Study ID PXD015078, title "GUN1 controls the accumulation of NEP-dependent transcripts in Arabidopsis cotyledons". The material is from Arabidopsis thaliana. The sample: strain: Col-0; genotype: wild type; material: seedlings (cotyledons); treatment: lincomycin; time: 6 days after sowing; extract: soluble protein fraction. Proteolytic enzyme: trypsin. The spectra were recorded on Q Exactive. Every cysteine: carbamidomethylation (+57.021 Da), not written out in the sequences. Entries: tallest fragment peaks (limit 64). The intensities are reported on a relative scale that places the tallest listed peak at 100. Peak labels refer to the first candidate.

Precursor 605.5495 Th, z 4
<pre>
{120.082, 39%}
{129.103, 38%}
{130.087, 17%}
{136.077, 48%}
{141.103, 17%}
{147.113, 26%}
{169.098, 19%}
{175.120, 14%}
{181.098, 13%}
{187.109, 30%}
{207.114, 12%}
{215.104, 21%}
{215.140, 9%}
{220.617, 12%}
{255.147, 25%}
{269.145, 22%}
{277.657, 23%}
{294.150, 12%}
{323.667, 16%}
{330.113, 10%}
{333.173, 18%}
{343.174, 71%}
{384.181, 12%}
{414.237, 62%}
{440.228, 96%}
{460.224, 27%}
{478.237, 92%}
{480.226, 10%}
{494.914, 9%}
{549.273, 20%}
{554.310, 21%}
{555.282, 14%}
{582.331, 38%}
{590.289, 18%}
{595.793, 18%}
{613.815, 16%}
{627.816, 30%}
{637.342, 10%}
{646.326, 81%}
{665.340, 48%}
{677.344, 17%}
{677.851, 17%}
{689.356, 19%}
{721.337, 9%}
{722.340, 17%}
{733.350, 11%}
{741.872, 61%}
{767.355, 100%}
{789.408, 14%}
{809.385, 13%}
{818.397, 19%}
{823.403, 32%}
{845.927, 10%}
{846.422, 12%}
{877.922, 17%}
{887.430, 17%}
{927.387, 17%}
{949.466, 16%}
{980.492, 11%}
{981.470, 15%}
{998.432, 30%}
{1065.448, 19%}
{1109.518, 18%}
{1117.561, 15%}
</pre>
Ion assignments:
ion	m/z
immonium F	120.082
y1-18	129.103
y1-17	130.087
immonium Y	136.077
internal PA-28	141.103
y1	147.113
internal PA	169.098
b4^2	220.617
b5^2	269.145
y2	294.150
y6^2	323.667
b6^2	333.173
b3	343.174
y4-64	414.237
b4	440.228
y4-18	460.224
y4	478.237
b13^3	494.914
y5	549.273
y6-64	582.331
internal PAFHH	590.289
b11^2	627.816
a6	637.342
y6	646.326
b6	665.340
b12^2	677.344
b12^2 isotope	677.851
internal PAFHHV	689.356
b13-17^2	733.350
b13^2	741.872
b14^2	823.403
y15-64^2	845.927
y15-64^2 isotope	846.422
y15^2	877.922
b15^2	887.430
b9	980.492
y17-18^2	981.470
b10	1117.561
Likeliest peptide: ARDPPQPAFHHVEYQPAPSM(ox)K
Probability correct: 0.99
Theoretical neutral mass: 2418.1539 Da; Intensity explained: 69%; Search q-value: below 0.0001; Observed mass: 2418.169 Da; Order not shown by the fragments: A1-D3, P7-F9, P18-S19